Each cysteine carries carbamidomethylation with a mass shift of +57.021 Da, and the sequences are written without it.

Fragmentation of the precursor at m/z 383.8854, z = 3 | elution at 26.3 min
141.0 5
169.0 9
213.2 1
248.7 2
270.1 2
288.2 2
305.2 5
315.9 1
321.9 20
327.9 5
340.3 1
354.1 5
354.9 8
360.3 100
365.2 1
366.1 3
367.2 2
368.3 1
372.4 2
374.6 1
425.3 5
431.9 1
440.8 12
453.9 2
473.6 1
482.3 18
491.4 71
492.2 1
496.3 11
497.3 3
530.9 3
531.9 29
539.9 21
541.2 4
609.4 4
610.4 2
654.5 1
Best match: APTN[Deamidated]GVIAHLR
Chance of being right: 95%
Modifications: deamidation on N4
Elemental formula: C50H84N16O15
Error: +3.6 ppm
Cleavages seen: 7 of 10
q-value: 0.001
Source protein: Type 1 encapsulin shell protein (enc, I6WZG6)
Location: 60-70
Peak annotations: {"141.0": "a2", "169.0": "b2", "270.1": "b3", "288.2": "y2", "305.2": "y5^2", "321.9": "y9-H2O^3", "360.3": "y10^3", "425.3": "y3", "440.8": "y8^2", "482.3": "y9-H2O^2", "491.4": "y9^2", "496.3": "y4", "497.3": "y4+i", "530.9": "y10-H2O^2", "539.9": "y10^2", "541.2": "b6", "609.4": "y5", "610.4": "y5+i"}

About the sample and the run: Organism of origin: Mycobacterium tuberculosis variant bovis BCG. Cleavage enzyme: trypsin. Instrument used: LTQ Orbitrap Velos Pro. Low-resolution MS/MS; allow 0.5 m/z on fragment masses.